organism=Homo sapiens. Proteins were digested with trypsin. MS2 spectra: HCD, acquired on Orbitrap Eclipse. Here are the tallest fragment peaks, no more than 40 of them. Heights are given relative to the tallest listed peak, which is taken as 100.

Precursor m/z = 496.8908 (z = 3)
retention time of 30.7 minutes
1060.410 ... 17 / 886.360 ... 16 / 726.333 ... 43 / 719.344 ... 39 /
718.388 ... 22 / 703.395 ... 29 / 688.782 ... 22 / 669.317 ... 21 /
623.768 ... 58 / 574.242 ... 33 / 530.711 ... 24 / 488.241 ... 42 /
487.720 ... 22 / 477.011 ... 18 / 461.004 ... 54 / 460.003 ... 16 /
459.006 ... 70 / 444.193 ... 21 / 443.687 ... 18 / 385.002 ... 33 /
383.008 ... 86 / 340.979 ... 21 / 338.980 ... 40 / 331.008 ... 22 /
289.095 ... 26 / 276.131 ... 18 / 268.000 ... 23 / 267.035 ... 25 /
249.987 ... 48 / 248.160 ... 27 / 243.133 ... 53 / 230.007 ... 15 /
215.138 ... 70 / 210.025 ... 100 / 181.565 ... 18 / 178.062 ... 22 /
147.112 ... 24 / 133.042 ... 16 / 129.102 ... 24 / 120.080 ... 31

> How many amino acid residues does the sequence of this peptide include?
Number of residues: 13.

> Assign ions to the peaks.
| m/z | ion |
|---|---|
| 147.11 | y1 +K |
| 669.32 | y5 |
| 726.33 | y6 +G |
| 886.36 | y7 +C[Carbamidomethyl] |
| 443.69 | y7++ |
| 1060.41 | y9 +SS |
| 530.71 | y9++ |
| 574.24 | y10++ +S |
| 623.77 | y11++ +V |
| 243.13 | b2 +LE |
| 129.10 | y1-H2O |
| 215.14 | a2 |
| 133.04 | immonium C(cam) |

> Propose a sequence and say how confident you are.
LEVSSSC[Carbamidomethyl]GPQC[Carbamidomethyl]HK, 99%

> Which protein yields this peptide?
Serine protease 23 (PRSS23, O95084), residues 59 to 71.

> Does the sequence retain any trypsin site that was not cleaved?
No site was missed.

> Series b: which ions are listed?
b2.

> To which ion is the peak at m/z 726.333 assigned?
The peak at m/z 726.333 is assigned to y6, which represents the last 6 residues (GPQCHK), charge 1+.